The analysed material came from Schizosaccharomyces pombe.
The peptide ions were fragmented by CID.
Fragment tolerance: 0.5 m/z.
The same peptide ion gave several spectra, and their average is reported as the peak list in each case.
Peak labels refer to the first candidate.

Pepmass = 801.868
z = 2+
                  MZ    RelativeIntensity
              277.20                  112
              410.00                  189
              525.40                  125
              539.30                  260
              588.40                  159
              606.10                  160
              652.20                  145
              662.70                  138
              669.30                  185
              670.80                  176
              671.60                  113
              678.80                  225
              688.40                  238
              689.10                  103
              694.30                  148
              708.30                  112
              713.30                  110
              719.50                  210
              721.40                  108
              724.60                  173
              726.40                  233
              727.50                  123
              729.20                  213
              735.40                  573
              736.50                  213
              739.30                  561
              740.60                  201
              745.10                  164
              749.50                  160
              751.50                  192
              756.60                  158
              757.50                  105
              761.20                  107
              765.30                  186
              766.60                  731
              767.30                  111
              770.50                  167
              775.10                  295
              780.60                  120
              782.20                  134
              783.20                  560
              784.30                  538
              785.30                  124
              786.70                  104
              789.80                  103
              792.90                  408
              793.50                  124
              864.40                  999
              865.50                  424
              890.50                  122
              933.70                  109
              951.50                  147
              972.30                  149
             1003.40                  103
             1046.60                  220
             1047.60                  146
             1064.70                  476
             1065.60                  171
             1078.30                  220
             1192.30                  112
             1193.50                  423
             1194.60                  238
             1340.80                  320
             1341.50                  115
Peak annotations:
  410.00 y3+
  539.30 y4+
  652.20 y5+
  739.30 y6+
  1078.30 y9+
  525.40 b5+
  751.50 b7+
  864.40 b8+
  951.50 b9+
  1064.70 b10+
  1193.50 b11+
  1340.80 b12+
  735.40 b13++
  1046.60 b10-H2O+
  792.90 precursor-H2O++
  865.50 b8+ iso1
  1047.60 b10-H2O+ iso1
  1065.60 b10+ iso1
  1194.60 b11+ iso1
Proposed sequence: VSHSNPEISIEFED
Confidence: very high
Not ruled out: -
Modified residues: none
Chemical formula: C69H103N17O27
Intensity explained: 43%
Species: Schizosaccharomyces pombe
Order not shown by the fragments: V1-N5, P6-E7